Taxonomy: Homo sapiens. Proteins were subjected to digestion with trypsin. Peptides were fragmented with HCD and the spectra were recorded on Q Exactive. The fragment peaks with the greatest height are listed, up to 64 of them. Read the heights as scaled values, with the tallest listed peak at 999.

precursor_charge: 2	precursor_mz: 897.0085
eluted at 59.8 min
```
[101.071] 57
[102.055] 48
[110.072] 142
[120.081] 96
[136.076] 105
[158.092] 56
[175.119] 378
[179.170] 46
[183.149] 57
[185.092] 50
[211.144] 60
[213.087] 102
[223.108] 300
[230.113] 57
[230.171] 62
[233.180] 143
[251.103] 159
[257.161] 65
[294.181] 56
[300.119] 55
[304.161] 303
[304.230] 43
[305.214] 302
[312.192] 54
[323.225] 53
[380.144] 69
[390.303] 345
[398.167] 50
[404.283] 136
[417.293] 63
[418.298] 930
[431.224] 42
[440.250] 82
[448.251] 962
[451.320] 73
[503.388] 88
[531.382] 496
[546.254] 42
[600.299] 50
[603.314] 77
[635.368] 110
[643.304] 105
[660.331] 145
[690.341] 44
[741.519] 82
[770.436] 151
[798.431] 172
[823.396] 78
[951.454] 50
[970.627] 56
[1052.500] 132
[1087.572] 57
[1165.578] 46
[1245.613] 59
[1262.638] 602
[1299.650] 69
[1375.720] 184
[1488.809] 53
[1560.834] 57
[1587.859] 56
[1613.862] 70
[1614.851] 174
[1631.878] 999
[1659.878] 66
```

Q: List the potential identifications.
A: (tmtpro)-LLPLTQYPDSSVR
P(correct): 99%

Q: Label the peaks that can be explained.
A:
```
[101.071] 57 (imm(Q))
[102.055] 48 (?)
[110.072] 142 (?)
[120.081] 96 (?)
[136.076] 105 (imm(Y))
[158.092] 56 (y1-NH3)
[175.119] 378 (y1)
[179.170] 46 (?)
[183.149] 57 (int LP-CO)
[185.092] 50 (int PD-CO)
[211.144] 60 (int LP)
[213.087] 102 (int PD)
[223.108] 300 (?)
[230.113] 57 (int TQ)
[230.171] 62 (?)
[233.180] 143 (?)
[251.103] 159 (?)
[257.161] 65 (y2-NH3)
[294.181] 56 (int PLT-H2O)
[300.119] 55 (int PDS)
[304.161] 303 (?)
[304.230] 43 (?)
[305.214] 302 (tag ion)
[312.192] 54 (int PLT)
[323.225] 53 (?)
[380.144] 69 (?)
[390.303] 345 (a1)
[398.167] 50 (?)
[404.283] 136 (?)
[417.293] 63 (?)
[418.298] 930 (b1)
[431.224] 42 (y4-NH3)
[440.250] 82 (int PLTQ)
[448.251] 962 (y4)
[451.320] 73 (?)
[503.388] 88 (a2)
[531.382] 496 (b2)
[546.254] 42 (y5-NH3)
[600.299] 50 (?)
[603.314] 77 (int PLTQY)
[635.368] 110 (?)
[643.304] 105 (y6-NH3)
[660.331] 145 (y6)
[690.341] 44 (?)
[741.519] 82 (b4)
[770.436] 151 (?)
[798.431] 172 (?)
[823.396] 78 (y7)
[951.454] 50 (y8)
[970.627] 56 (b6)
[1052.500] 132 (y9)
[1087.572] 57 (?)
[1165.578] 46 (y10)
[1245.613] 59 (y11-NH3)
[1262.638] 602 (y11)
[1299.650] 69 (?)
[1375.720] 184 (y12)
[1488.809] 53 (?)
[1560.834] 57 (?)
[1587.859] 56 (?)
[1613.862] 70 (?)
[1614.851] 174 (?)
[1631.878] 999 (?)
[1659.878] 66 (?)
```